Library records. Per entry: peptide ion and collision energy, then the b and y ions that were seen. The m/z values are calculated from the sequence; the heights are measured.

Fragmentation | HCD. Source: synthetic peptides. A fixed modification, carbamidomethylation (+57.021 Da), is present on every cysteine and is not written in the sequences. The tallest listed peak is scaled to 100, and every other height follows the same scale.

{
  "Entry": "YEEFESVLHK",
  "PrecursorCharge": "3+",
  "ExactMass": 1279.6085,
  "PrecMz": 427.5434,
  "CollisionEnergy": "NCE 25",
  "peakList": [[147.113, 25, "y1"], [199.132, 5, "y3^2"], [248.666, 7, "y4^2"], [284.172, 53, "y2"], [292.182, 28, "y5^2"], [293.113, 71, "b2"], [356.703, 7, "y6^2"], [397.256, 83, "y3"], [422.156, 45, "b3"], [430.237, 37, "y7^2"], [494.759, 42, "y8^2"], [496.324, 36, "y4"], [559.280, 52, "y9^2"], [569.224, 23, "b4"], [583.356, 100, "y5"], [698.267, 7, "b5"], [712.399, 38, "y6"], [785.299, 5, "b6"], [859.467, 22, "y7"], [884.367, 1, "b7"], [988.510, 1, "y8"]]
}

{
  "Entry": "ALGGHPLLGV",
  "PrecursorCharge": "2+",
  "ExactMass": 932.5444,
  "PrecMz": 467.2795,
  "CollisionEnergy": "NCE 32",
  "peakList": [[118.086, 53, "y1"], [175.108, 100, "y2"], [185.128, 51, "b2"], [242.150, 3, "b3"], [267.145, 1, "b6^2"], [288.192, 22, "y3"], [299.171, 1, "b4"], [323.687, 3, "b7^2"], [380.229, 1, "b8^2"], [401.276, 3, "y4"], [431.761, 3, "y9^2"], [436.230, 61, "b5"], [498.329, 89, "y5"], [533.283, 15, "b6"], [635.388, 7, "y6"], [646.367, 52, "b7"], [692.409, 3, "y7"], [749.430, 91, "y8"], [759.451, 31, "b8"], [816.473, 25, "b9"], [862.515, 7, "y9"]]
}

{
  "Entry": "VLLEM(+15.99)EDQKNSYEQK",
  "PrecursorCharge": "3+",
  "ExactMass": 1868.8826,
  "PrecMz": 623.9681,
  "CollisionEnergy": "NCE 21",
  "peakList": [[147.113, 1, "y1"], [213.160, 30, "b2"], [275.171, 1, "y2"], [326.244, 3, "b3"], [404.214, 1, "y3"], [448.727, 1, "y7^2"], [455.286, 1, "b4"], [512.757, 4, "y8^2"], [551.776, 1, "b9^2"], [567.277, 1, "y4"], [570.270, 1, "y9^2"], [608.798, 1, "b10^2"], [634.791, 1, "y10^2"], [652.314, 1, "b11^2"], [654.309, 1, "y5"], [708.309, 5, "y11^2"], [733.845, 1, "b12^2"], [768.352, 1, "y6"], [772.830, 19, "y12^2"], [798.367, 1, "b13^2"], [829.372, 100, "y13^2"], [846.391, 2, "b7"], [862.396, 1, "b14^2"], [885.914, 12, "y14^2"], [974.450, 1, "b8"], [1024.506, 1, "y8"]]
}

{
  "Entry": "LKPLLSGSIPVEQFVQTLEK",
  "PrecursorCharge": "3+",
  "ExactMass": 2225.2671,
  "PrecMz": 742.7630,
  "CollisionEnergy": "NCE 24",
  "peakList": [[147.113, 14, "y1"], [242.186, 12, "b2"], [276.155, 7, "y2"], [490.287, 15, "y4"], [496.774, 9, "y8^2"], [503.818, 14, "b10^2"], [561.295, 13, "y9^2"], [618.346, 28, "y5"], [659.356, 100, "y11^2"], [681.903, 11, "b13^2"], [717.414, 39, "y6"], [755.437, 7, "b14^2"], [796.493, 15, "b8"], [864.483, 39, "y7"], [909.577, 57, "b9"], [992.541, 28, "y8"], [993.051, 13, "y18^2"], [1105.698, 11, "b11"], [1121.584, 31, "y9"], [1220.652, 7, "y10"], [1234.741, 10, "b12"], [1317.705, 24, "y11"]]
}

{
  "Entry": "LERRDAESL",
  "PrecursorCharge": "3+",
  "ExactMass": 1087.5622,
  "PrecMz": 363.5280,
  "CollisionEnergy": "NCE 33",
  "peakList": [[132.102, 26, "y1"], [219.134, 7, "y2"], [243.134, 3, "b2"], [278.172, 6, "b4^2"], [335.685, 100, "b5^2"], [371.204, 21, "b6^2"], [435.725, 70, "b7^2"], [479.241, 20, "b8^2"]]
}

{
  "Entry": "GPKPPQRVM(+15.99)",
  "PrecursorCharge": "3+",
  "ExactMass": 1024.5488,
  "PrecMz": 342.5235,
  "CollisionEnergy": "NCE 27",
  "peakList": [[166.053, 37, "y1"], [372.197, 100, "y6^2"], [380.229, 48, "b4"], [421.223, 33, "y3"], [436.245, 66, "y7^2"], [549.281, 32, "y4"], [646.334, 48, "y5"], [743.387, 44, "y6"]]
}

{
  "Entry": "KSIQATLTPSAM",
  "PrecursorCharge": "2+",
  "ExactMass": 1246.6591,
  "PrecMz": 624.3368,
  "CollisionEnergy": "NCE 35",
  "peakList": [[150.058, 85, "y1"], [216.134, 3, "b2"], [221.095, 50, "y2"], [308.127, 14, "y3"], [315.184, 2, "b6^2"], [329.218, 4, "b3"], [371.727, 2, "b7^2"], [405.180, 100, "y4"], [422.250, 14, "b8^2"], [457.277, 5, "b4"], [470.777, 2, "b9^2"], [506.228, 10, "y5"], [514.293, 2, "b10^2"], [528.314, 10, "b5"], [549.811, 1, "b11^2"], [629.362, 14, "b6"], [742.446, 23, "b7"], [843.493, 48, "b8"], [1027.578, 7, "b10"], [1098.615, 4, "b11"]]
}

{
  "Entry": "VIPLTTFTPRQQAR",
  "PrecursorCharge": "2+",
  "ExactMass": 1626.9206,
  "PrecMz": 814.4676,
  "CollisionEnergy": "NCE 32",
  "peakList": [[175.119, 14, "y1"], [213.160, 7, "b2"], [502.273, 5, "y4"], [502.275, 5, "y8^2"], [659.865, 4, "y11^2"], [708.391, 100, "y12^2"], [755.427, 5, "y6"], [764.933, 9, "y13^2"], [1205.639, 4, "y10"], [1415.775, 14, "y12"], [1453.816, 6, "b13"]]
}

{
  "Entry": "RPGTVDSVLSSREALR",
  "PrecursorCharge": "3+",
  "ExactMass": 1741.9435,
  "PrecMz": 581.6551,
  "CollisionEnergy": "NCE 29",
  "peakList": [[175.119, 45, "y1"], [254.161, 12, "b2"], [357.182, 7, "b7^2"], [359.240, 11, "y3"], [366.212, 3, "y6^2"], [406.717, 3, "b8^2"], [463.259, 6, "b9^2"], [488.283, 3, "y4"], [506.775, 5, "b10^2"], [559.320, 95, "y10^2"], [626.326, 43, "b6"], [628.341, 8, "b12^2"], [692.863, 14, "b13^2"], [713.358, 17, "b7"], [728.381, 11, "b14^2"], [745.402, 26, "y14^2"], [784.923, 51, "b15^2"], [793.928, 100, "y15^2"], [812.426, 25, "b8"], [818.448, 4, "y7"]]
}

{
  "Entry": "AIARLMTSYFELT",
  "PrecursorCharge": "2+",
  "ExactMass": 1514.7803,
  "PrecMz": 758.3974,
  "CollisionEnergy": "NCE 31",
  "peakList": [[120.066, 10, "y1"], [185.128, 4, "b2"], [233.150, 30, "y2"], [362.192, 3, "y3"], [412.267, 5, "b4"], [422.739, 2, "b8^2"], [504.271, 6, "b9^2"], [509.261, 1, "y4"], [525.351, 3, "b5"], [577.805, 5, "b10^2"], [642.326, 5, "b11^2"], [656.391, 17, "b6"], [757.439, 14, "b7"], [844.471, 27, "b8"], [1007.534, 75, "b9"], [1154.603, 35, "b10"], [1260.629, 1, "y10"], [1283.645, 100, "b11"], [1331.666, 1, "y11"], [1396.729, 2, "b12"]]
}

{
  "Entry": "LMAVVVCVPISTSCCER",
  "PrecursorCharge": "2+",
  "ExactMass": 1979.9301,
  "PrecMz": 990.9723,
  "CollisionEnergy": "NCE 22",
  "peakList": [[175.119, 2, "y1"], [245.132, 2, "b2"], [316.169, 9, "b3"], [415.237, 14, "b4"], [514.306, 22, "b5"], [613.374, 14, "b6"], [711.255, 2, "y5"], [773.405, 19, "b7"], [783.857, 1, "y13^2"], [812.303, 4, "y6"], [833.391, 1, "y14^2"], [868.910, 4, "y15^2"], [872.473, 29, "b8"], [899.335, 10, "y7"], [1082.610, 2, "b10"], [1109.471, 100, "y9"], [1208.540, 17, "y10"], [1368.570, 42, "y11"], [1467.639, 31, "y12"], [1566.707, 20, "y13"]]
}

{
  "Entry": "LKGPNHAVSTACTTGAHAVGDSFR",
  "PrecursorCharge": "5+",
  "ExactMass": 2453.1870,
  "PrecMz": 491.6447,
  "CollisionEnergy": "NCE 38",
  "peakList": [[175.119, 32, "y1"], [242.186, 14, "b2"], [299.208, 1, "b3"], [302.171, 1, "b9^3"], [322.187, 7, "y2"], [324.185, 11, "b6^2"], [359.703, 21, "b7^2"], [409.219, 96, "y3"], [444.720, 64, "y8^2"], [452.754, 12, "b9^2"], [480.238, 11, "y9^2"], [503.277, 12, "b10^2"], [508.749, 26, "y10^2"], [510.303, 2, "b5"], [524.246, 11, "y4"], [538.796, 10, "b11^2"], [559.273, 40, "y11^2"], [581.268, 92, "y5"], [592.293, 8, "b18^3"], [609.797, 22, "y12^2"], [647.362, 6, "b6"], [680.336, 88, "y6"], [689.812, 5, "y13^2"], [718.399, 9, "b7"], [751.373, 100, "y7"], [888.432, 23, "y8"], [904.500, 2, "b9"], [959.469, 5, "y9"], [1016.491, 10, "y10"], [1117.538, 4, "y11"]]
}

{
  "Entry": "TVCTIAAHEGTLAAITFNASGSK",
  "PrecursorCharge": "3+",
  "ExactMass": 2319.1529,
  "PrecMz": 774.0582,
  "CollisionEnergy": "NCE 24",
  "peakList": [[147.113, 19, "y1"], [201.123, 38, "b2"], [361.154, 12, "b3"], [406.201, 7, "y8^2"], [492.234, 19, "b9^2"], [498.261, 7, "y10^2"], [563.278, 25, "y6"], [571.269, 9, "b11^2"], [627.811, 20, "b12^2"], [663.330, 38, "b13^2"], [698.848, 39, "b14^2"], [710.347, 69, "y7"], [717.360, 22, "b7"], [755.390, 12, "b15^2"], [805.914, 19, "b16^2"], [811.394, 100, "y8"], [873.444, 24, "y18^2"], [924.479, 47, "y9"], [980.510, 30, "y20^2"], [983.461, 25, "b9"], [995.516, 46, "y10"], [1060.526, 60, "y21^2"], [1066.553, 17, "y11"], [1141.531, 11, "b11"], [1396.689, 12, "b14"]]
}

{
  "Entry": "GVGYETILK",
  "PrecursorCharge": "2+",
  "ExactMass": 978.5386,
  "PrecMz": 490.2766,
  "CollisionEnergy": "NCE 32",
  "peakList": [[147.113, 21, "y1"], [157.097, 46, "b2"], [214.119, 12, "b3"], [260.197, 32, "y2"], [373.281, 11, "y3"], [377.182, 1, "b4"], [383.721, 3, "y6^2"], [474.329, 19, "y4"], [603.371, 31, "y5"], [766.435, 13, "y6"], [823.456, 100, "y7"]]
}